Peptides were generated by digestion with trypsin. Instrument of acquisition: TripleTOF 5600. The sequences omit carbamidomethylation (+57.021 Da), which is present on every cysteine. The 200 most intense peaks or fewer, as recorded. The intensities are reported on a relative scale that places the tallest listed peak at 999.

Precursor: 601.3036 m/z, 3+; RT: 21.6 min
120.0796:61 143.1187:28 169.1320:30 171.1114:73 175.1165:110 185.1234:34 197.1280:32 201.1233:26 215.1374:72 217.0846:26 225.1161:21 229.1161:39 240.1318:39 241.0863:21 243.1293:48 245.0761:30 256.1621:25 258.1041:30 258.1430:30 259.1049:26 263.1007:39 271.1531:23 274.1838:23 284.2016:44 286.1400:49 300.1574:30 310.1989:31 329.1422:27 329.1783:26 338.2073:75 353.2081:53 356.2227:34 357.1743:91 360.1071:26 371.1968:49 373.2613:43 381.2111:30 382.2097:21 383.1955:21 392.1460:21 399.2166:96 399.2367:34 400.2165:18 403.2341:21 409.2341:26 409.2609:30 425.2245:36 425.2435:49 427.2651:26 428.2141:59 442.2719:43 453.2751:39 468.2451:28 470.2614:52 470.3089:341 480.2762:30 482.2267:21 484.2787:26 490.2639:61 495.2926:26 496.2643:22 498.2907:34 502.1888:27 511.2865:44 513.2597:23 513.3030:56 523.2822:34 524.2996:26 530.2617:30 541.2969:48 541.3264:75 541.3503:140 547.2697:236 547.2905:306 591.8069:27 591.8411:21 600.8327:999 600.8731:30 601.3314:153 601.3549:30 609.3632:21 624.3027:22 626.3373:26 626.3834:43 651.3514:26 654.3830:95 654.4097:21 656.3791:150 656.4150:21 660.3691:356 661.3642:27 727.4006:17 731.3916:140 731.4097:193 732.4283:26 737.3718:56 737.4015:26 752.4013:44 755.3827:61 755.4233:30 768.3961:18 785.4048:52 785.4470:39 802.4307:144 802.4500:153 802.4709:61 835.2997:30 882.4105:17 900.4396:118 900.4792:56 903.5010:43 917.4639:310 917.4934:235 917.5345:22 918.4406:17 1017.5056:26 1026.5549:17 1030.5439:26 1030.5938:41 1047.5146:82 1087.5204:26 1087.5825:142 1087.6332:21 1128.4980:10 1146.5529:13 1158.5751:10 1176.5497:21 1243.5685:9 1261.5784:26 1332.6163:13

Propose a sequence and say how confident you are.
ELLAAQEFDEDAPVVR
How sure: 99%

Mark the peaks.
  175.1165 y1
  274.1838 y2
  373.2613 y3
  470.3089 y4
  541.3503 y5
  656.3791 y6
  785.4048 y7
  900.4396 y8
  1047.5146 y9
  1176.5497 y10
  243.1293 b2
  356.2227 b3
  498.2907 b5
  755.3827 b7
  1017.5056 b9
  1146.5529 b10
  1261.5784 b11
  1332.6163 b12
  453.2751 y4-NH3
  768.3961 y7-NH3
  338.2073 b3-H2O
  480.2762 b5-H2O
  737.3718 b7-H2O
  1243.5685 b11-H2O
  215.1374 a2
  727.4006 a7
  360.1071 DED internal
  383.1955 DAPV internal
  392.1460 EFD internal
  120.0796 imm(F)

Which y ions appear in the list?
y1, y2, y3, y4, y5, y6, y7, y8, y9 and y10.